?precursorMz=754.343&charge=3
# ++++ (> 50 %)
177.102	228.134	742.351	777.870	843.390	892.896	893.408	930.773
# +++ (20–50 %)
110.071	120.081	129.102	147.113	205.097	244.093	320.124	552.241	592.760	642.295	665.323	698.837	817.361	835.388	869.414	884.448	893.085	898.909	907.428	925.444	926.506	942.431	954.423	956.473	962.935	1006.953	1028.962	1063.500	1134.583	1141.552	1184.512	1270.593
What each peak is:
mz,ion
110.071,imm H
120.081,imm F
177.102,a2
205.097,b2
244.093,int. DQ
320.124,b3
592.760,y10^2+
642.295,y11^2+
698.837,y12^2+
742.351,y13^2+
777.870,y14^2+
817.361,y7
843.390,y15^2+
898.909,y16-NH3^2+
907.428,y16^2+
954.423,y8
962.935,y17-NH3^2+
1028.962,y18^2+
1184.512,y10
Candidate: GFDQQMASLVTEHMESHGTR [0.99]
PTMs: none
Molecular formula: C93H145N29O33S2
Intensity explained: 56%
Backbone bonds with an ion: 11 of 19
From protein: Thioredoxin reductase 2, mitochondrial (Txnrd2, Q9Z0J5)
Organism: Rattus norvegicus

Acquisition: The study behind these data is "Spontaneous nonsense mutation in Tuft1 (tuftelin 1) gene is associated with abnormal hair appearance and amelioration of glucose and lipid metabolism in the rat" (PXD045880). organism=Rattus norvegicus. Sample details: strain: BXH6 recombinant inbred; material: liver; genotype: wild type. Cleaved with trypsin. Peptides were fragmented with HCD and the spectra were recorded on Orbitrap Exploris 480.